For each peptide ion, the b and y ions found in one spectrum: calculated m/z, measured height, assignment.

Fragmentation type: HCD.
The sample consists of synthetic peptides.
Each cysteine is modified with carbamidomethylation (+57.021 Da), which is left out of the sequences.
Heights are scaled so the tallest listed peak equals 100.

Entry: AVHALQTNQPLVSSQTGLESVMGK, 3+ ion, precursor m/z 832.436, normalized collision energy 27
1) 147.113;10 <y1>
2) 171.113;6 <b2>
3) 204.134;21 <y2>
4) 308.172;9 <b3>
5) 335.175;32 <y3>
6) 379.209;11 <b4>
7) 418.225;9 <b8++>
8) 434.243;8 <y4>
9) 482.254;67 <b9++>
10) 492.293;17 <b5>
11) 521.275;19 <y5>
12) 525.268;4 <y10++>
13) 530.780;41 <b10++>
14) 587.322;40 <b11++>
15) 620.352;23 <b6>
16) 636.857;26 <b12++>
17) 650.318;18 <y6>
18) 680.373;11 <b13++>
19) 721.399;13 <b7>
20) 763.402;12 <y7>
21) 766.903;33 <y15++>
22) 820.423;56 <y8>
23) 835.442;22 <b8>
24) 838.442;10 <b16++>
25) 921.471;60 <y9>
26) 923.495;8 <b18++>
27) 963.501;91 <b9>
28) 1031.532;8 <b20++>
29) 1049.530;20 <y10>
30) 1136.562;32 <y11>
31) 1173.637;21 <b11>
32) 1223.594;100 <y12>
33) 1272.706;17 <b12>
34) 1322.662;37 <y13>
35) 1435.746;4 <y14>
36) 1532.799;18 <y15>

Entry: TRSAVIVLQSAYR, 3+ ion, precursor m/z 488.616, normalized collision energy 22
1) 175.119;3 <y1>
2) 248.629;1 <y4++>
3) 258.150;1 <b5++>
4) 312.659;9 <y5++>
5) 314.692;11 <b6++>
6) 338.182;8 <y2>
7) 364.227;37 <b7++>
8) 369.201;19 <y6++>
9) 409.219;17 <y3>
10) 416.225;2 <b4>
11) 418.735;5 <y7++>
12) 420.769;17 <b8++>
13) 475.277;2 <y8++>
14) 484.798;2 <b9++>
15) 496.251;74 <y4>
16) 515.294;32 <b5>
17) 528.314;4 <b10++>
18) 560.330;1 <y10++>
19) 624.310;98 <y5>
20) 628.378;88 <b6>
21) 727.446;100 <b7>
22) 737.394;49 <y6>
23) 836.462;11 <y7>
24) 840.530;15 <b8>
25) 949.547;1 <y8>
26) 968.589;1 <b9>

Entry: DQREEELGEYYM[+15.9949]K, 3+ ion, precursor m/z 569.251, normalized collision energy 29
1) 147.113;5 <y1>
2) 244.093;5 <b2>
3) 265.122;2 <b4++>
4) 294.148;17 <y2>
5) 310.641;2 <y4++>
6) 329.643;5 <b5++>
7) 394.164;9 <b6++>
8) 400.194;4 <b3>
9) 403.673;2 <y6++>
10) 450.707;1 <b7++>
11) 457.212;22 <y3>
12) 460.215;3 <y7++>
13) 479.217;1 <b8++>
14) 529.237;7 <b4>
15) 620.275;34 <y4>
16) 658.279;27 <b5>
17) 731.830;6 <y11++>
18) 749.317;13 <y5>
19) 787.322;100 <b6>
20) 806.339;70 <y6>
21) 900.406;17 <b7>
22) 919.423;10 <y7>
23) 957.427;11 <b8>
24) 1048.466;1 <y8>
25) 1086.470;9 <b9>

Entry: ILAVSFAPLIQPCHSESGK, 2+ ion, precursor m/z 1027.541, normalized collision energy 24
1) 147.113;6 <y1>
2) 227.175;11 <b2>
3) 291.166;4 <y3>
4) 298.213;22 <b3>
5) 397.281;7 <b4>
6) 507.241;5 <y5>
7) 631.381;10 <b6>
8) 676.835;7 <y12++>
9) 702.419;30 <b7>
10) 712.354;9 <y13++>
11) 804.331;4 <y7>
12) 829.404;15 <y15++>
13) 878.938;10 <y16++>
14) 901.383;61 <y8>
15) 914.457;12 <y17++>
16) 970.999;5 <y18++>
17) 1025.639;5 <b10>
18) 1029.442;16 <y9>
19) 1142.526;10 <y10>
20) 1153.698;10 <b11>
21) 1352.663;100 <y12>
22) 1423.700;29 <y13>
23) 1570.768;9 <y14>
24) 1657.800;21 <y15>

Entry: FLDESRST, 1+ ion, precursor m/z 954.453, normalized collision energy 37
1) 207.098;8 <y2>
2) 261.160;45 <b2>
3) 363.199;11 <y3>
4) 376.187;66 <b3>
5) 450.231;85 <y4>
6) 505.229;9 <b4>
7) 579.273;100 <y5>
8) 694.300;15 <y6>
9) 748.362;37 <b6>
10) 807.384;31 <y7>
11) 835.394;17 <b7>

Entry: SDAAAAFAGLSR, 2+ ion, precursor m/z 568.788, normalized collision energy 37
1) 175.119;18 <y1>
2) 203.066;75 <b2>
3) 262.151;9 <y2>
4) 274.103;100 <b3>
5) 325.685;1 <y6++>
6) 345.140;28 <b4>
7) 375.235;4 <y3>
8) 416.178;12 <b5>
9) 432.257;37 <y4>
10) 487.215;3 <b6>
11) 503.294;48 <y5>
12) 650.362;75 <y6>
13) 721.399;90 <y7>
14) 792.436;84 <y8>
15) 863.473;34 <y9>
16) 934.510;14 <y10>
17) 1049.537;1 <y11>

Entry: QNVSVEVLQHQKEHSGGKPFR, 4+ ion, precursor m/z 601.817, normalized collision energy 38
1) 175.119;81 <y1>
2) 210.124;11 <y3++>
3) 243.109;40 <b2>
4) 374.709;27 <y7++>
5) 419.240;51 <y3>
6) 443.238;35 <y8++>
7) 507.267;20 <b13+++>
8) 550.294;31 <y14+++>
9) 571.807;16 <y10++>
10) 583.317;27 <y15+++>
11) 604.357;14 <y5>
12) 626.331;24 <y16+++>
13) 635.836;26 <y11++>
14) 659.354;30 <y17+++>
15) 661.378;60 <y6>
16) 688.364;54 <y18+++>
17) 704.366;100 <y12++>
18) 748.410;96 <y7>
19) 759.401;48 <y20+++>
20) 760.397;67 <b13++>
21) 768.395;30 <y13++>
22) 824.937;88 <y14++>
23) 874.471;33 <y15++>
24) 885.469;48 <y8>
25) 938.992;35 <y16++>
26) 1014.512;23 <y9>
27) 1032.043;19 <y18++>
28) 1142.607;29 <y10>
29) 1270.665;15 <y11>

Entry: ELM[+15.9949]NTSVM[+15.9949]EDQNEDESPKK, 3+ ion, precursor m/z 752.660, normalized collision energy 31
1) 147.113;24 <y1>
2) 243.134;40 <b2>
3) 372.261;79 <y3>
4) 390.169;25 <b3>
5) 459.293;60 <y4>
6) 588.335;30 <y5>
7) 595.270;15 <y10++>
8) 703.362;62 <y6>
9) 733.309;82 <y12++>
10) 782.843;58 <y13++>
11) 826.359;95 <y14++>
12) 832.405;42 <y7>
13) 876.883;72 <y15++>
14) 933.905;100 <y16++>
15) 946.448;60 <y8>
16) 1007.422;66 <y17++>
17) 1074.506;40 <y9>
18) 1189.533;20 <y10>
19) 1318.576;45 <y11>
20) 1465.611;24 <y12>

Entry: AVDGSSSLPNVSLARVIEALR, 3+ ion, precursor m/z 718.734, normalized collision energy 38
1) 171.113;25 <b2>
2) 175.119;28 <y1>
3) 286.140;8 <b3>
4) 288.203;2 <y2>
5) 359.240;17 <y3>
6) 430.193;2 <b5>
7) 488.283;2 <y4>
8) 520.832;2 <y9++>
9) 564.348;5 <y10++>
10) 601.367;2 <y5>
11) 613.883;3 <y11++>
12) 670.904;5 <y12++>
13) 700.435;5 <y6>
14) 719.430;100 <y13++>
15) 775.972;18 <y14++>
16) 819.489;32 <y15++>
17) 863.005;44 <y16++>
18) 906.521;22 <y17++>
19) 935.031;50 <y18++>
20) 992.545;74 <y19++>
21) 1437.854;2 <y13>

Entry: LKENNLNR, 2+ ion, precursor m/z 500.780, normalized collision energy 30
1) 175.119;16 <y1>
2) 242.186;17 <b2>
3) 289.162;5 <y2>
4) 371.229;8 <b3>
5) 444.238;54 <y7++>
6) 516.289;7 <y4>
7) 630.332;25 <y5>
8) 759.374;100 <y6>
9) 887.469;8 <y7>

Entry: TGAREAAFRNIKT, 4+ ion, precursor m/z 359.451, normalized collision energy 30
1) 120.066;100 <y1>
2) 159.076;12 <b2>
3) 193.611;2 <b4++>
4) 248.160;13 <y2>
5) 316.198;1 <y5++>
6) 358.853;1 <b10+++>
7) 386.215;9 <b4>
8) 389.732;2 <y6++>
9) 402.563;1 <y10+++>
10) 425.251;5 <y7++>
11) 426.242;9 <y11+++>
12) 439.246;66 <b12+++>
13) 445.249;59 <y12+++>
14) 460.769;1 <y8++>
15) 475.287;1 <y4>
16) 480.754;9 <b9++>
17) 525.291;2 <y9++>
18) 537.776;21 <b10++>
19) 586.294;3 <b6>
20) 594.318;3 <b11++>
21) 603.341;5 <y10++>
22) 631.389;2 <y5>
23) 657.331;2 <b7>
24) 778.457;2 <y6>